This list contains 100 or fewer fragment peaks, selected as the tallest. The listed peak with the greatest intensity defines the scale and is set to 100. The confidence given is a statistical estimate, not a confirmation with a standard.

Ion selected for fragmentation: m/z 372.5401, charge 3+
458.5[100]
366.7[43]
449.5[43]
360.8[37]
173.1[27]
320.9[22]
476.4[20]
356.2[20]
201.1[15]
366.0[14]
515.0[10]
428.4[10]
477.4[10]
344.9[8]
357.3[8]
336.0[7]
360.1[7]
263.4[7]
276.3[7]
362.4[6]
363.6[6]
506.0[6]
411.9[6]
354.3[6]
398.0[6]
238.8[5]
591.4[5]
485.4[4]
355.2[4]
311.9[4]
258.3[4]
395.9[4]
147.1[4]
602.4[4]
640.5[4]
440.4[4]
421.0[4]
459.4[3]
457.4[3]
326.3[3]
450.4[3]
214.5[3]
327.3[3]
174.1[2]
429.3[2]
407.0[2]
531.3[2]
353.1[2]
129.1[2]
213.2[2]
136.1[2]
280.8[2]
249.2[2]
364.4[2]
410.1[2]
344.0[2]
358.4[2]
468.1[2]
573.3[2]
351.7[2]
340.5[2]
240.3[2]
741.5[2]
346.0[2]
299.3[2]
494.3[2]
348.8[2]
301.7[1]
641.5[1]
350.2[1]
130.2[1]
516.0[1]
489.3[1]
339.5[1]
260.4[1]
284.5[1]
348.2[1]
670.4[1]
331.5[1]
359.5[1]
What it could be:
* SLRAPDTVEK: 0.95
Mods: none; Calculated monoisotopic mass: 1114.5982 Da; Matched intensity: 58%; Backbone bonds with an ion: 7 of 9; Observed mass: 1114.598 Da; Order taken from the database: R3-A4, T7-V8
Fragment annotation: 173.1 a2; 201.1 b2; 258.3 y2-H2O; 263.4 b5++; 276.3 y2; 320.9 b6++; 344.9 y6++; 366.7 p-H2O+++; 421.0 b8++; 428.4 b4; 429.3 b4 isotope; 449.5 y8-H2O++; 458.5 y8++; 476.4 y4; 485.4 b9++; 515.0 y9++; 591.4 y5; 640.5 b6; 641.5 b6 isotope

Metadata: Species listed for the study: Bathymodiolus thermophilus and Bathymodiolus azoricus. The proteins underwent trypsin digestion. Fragment masses are of low resolution, good to about 0.5 m/z.